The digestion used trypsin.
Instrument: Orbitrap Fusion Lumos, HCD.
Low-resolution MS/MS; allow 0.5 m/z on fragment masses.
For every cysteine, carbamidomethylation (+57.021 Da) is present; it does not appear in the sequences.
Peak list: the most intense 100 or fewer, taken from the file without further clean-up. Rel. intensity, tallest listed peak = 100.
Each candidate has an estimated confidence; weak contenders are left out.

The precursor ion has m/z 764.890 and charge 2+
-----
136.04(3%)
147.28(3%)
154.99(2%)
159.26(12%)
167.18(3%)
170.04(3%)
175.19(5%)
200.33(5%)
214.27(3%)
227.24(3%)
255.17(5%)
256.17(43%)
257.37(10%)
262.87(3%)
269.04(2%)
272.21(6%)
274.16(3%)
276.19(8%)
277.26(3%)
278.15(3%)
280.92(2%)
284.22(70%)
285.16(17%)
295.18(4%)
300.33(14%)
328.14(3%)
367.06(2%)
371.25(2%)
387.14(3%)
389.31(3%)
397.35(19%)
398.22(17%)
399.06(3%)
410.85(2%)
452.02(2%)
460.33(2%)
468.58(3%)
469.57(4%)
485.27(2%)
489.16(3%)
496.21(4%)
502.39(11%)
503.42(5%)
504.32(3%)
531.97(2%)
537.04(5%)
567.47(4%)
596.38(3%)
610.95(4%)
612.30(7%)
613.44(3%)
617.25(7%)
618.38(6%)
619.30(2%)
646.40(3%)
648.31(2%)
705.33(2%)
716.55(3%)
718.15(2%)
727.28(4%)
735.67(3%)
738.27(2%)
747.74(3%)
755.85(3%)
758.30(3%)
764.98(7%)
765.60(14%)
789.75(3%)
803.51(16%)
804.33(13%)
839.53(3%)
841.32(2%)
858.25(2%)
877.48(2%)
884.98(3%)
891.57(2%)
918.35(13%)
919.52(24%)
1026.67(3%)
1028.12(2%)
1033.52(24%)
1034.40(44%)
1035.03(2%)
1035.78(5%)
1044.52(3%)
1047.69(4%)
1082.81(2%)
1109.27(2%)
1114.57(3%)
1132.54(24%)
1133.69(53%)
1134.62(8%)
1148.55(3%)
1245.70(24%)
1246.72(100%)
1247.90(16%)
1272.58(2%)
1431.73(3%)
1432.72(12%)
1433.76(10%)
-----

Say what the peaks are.
y1 +R (175.19), y2 +T (276.19), y3 +I (389.31), y4 +L (502.39), y6 +WD (803.51), y7 +D (918.35), y8 +D (1033.52), y9 +V (1132.54), y10 +L (1245.70), y11 +W (1431.73), b2 +PW (284.22), b3 +L (397.35), y3-H2O (371.25), y9-H2O (1114.57), a2 (256.17), imm(W) (159.26)

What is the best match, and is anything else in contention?
#1 PWLVDDWDLITR, secure, 99%

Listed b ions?
b2 and b3.

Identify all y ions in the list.
y1, y2, y3, y4, y6, y7, y8, y9, y10 and y11.